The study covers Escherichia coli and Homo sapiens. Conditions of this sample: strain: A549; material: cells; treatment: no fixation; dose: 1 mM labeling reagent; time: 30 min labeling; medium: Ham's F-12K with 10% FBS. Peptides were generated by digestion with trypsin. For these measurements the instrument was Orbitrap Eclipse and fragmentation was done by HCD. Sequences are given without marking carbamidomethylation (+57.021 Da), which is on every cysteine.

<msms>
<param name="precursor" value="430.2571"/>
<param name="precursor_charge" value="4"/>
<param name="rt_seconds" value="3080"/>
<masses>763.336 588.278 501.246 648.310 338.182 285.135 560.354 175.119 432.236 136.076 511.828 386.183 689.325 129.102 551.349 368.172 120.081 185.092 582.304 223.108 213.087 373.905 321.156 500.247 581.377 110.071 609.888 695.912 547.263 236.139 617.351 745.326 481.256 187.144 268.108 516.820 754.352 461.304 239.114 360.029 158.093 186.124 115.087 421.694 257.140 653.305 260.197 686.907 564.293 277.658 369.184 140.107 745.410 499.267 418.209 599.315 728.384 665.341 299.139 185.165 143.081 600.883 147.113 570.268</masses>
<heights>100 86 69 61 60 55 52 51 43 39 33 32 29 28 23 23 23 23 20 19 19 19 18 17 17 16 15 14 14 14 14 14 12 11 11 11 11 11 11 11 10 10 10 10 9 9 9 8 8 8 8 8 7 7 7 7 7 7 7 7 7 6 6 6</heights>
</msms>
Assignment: AAGKGDVPTK(prop)RPPVLR
Confidence in the match: 90%
Other candidates: n/a
PTMs: propionylation on K10 | Calculated monoisotopic mass: 1716.9999 Da | Error: -0.3 ppm | Bond coverage: 8 of 15 | Protein's organism: Homo sapiens | Neutral mass: 1716.999 Da
Labelled peaks: 560.354 [y9++], 175.119 [y1+], 511.828 [y8++], 551.349 [y9-H2O++], 373.905 [y9+++], 500.247 [b6+], 581.377 [y5+], 609.888 [y10++], 695.912 [y12++], 461.304 [y7++], 158.093 [y1-NH3+], 115.087 [a2+], 686.907 [y12-H2O++], 599.315 [b7+], 143.081 [b2+], 600.883 [y10-H2O++]